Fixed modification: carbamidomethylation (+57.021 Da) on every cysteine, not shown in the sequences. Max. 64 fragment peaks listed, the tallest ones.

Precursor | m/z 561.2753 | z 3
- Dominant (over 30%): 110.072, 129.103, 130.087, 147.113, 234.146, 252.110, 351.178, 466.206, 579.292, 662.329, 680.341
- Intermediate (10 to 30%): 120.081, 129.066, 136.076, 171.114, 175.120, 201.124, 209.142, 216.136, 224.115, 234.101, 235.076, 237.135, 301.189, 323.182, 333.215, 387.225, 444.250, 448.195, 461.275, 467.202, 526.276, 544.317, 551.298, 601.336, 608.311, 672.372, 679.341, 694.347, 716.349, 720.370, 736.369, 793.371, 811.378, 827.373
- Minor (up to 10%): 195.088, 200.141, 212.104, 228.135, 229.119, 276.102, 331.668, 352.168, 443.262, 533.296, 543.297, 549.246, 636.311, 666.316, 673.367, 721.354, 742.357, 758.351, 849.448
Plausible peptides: unknown
Neutral mass: 1680.804 Da

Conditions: Derived from Homo sapiens. Sample conditions: strain: Huh7; material: cells; extract: Flag immunoprecipitate, in-gel trypsin digest. The peptides come from proteins digested with trypsin. How were the spectra acquired? On Q Exactive HF-X, using HCD.